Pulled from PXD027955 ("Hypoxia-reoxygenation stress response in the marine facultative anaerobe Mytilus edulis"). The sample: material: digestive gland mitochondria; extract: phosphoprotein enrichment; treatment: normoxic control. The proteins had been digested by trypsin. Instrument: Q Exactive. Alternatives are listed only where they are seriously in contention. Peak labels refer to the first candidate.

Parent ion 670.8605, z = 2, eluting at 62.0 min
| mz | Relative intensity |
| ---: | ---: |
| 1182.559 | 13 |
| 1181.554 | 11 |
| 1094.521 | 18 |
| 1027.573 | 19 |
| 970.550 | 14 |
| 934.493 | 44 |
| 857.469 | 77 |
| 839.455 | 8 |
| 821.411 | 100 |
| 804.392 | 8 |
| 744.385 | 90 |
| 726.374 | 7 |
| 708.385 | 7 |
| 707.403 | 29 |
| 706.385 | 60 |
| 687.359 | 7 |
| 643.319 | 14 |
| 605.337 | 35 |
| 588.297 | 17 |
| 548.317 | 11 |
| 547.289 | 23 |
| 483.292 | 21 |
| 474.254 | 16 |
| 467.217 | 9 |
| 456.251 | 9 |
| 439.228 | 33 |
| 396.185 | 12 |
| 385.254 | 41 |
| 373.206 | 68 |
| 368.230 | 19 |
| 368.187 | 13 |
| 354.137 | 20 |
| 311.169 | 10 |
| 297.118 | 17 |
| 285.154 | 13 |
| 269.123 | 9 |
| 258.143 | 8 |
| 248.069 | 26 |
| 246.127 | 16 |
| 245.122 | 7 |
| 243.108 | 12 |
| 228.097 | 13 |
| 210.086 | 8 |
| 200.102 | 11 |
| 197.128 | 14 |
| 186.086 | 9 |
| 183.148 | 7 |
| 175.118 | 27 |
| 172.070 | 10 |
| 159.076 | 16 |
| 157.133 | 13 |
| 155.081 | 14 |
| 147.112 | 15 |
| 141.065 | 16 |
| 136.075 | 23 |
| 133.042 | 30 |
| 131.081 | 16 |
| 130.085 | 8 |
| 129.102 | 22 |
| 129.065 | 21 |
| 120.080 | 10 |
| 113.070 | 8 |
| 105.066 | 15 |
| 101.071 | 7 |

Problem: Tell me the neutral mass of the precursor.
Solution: Multiplying (m/z − 1.00728) by 2 gives a neutral mass of 1339.706 Da.

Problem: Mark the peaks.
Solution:
mz,ion
101.071,a2
129.065,b2
129.102,y1-H2O
130.085,y1-NH3
147.112,y1
200.102,b3
243.108,int GAN
258.143,y2-H2O
285.154,int NGL
297.118,b4-NH3
354.137,b5-NH3
373.206,y3
474.254,y4
588.297,y5
687.359,y6
726.374,y7-H2O
744.385,y7
839.455,y8-H2O
857.469,y8
970.550,y9
1027.573,y10

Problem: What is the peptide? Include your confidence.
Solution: AGANGLLGVNTPEK
Confidence: 99%
Other contenders: -

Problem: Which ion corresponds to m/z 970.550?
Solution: The ion y9 accounts for m/z 970.550: the last 9 residues (LLGVNTPEK), charge 1+.

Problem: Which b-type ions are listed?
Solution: b2 and b3.

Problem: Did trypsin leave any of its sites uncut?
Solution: There are none.